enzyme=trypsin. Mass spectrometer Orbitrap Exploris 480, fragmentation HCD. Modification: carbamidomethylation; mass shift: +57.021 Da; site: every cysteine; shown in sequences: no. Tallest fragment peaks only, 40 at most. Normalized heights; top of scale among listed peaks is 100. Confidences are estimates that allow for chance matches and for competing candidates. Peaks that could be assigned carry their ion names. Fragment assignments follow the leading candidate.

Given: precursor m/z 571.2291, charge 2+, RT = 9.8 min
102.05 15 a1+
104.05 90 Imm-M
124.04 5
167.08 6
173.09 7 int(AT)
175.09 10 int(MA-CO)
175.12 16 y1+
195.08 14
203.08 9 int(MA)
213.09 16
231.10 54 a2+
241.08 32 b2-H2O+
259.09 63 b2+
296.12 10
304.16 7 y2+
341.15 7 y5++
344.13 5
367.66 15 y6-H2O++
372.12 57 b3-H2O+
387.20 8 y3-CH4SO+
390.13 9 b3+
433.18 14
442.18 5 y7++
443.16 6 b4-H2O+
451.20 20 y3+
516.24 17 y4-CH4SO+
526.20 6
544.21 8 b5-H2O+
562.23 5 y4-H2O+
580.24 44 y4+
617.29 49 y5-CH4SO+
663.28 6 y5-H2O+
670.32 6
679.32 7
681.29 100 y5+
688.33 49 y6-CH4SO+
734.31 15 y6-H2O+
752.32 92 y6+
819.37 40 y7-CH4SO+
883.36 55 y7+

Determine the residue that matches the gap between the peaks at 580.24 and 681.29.
For a gap of 101.05, the match is threonine (T), with residue mass 101.05.

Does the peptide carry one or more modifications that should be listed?
Yes. To report: oxidation on M7.

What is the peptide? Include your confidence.
1. EEMATEM(+15.99)ER (confidence 99%)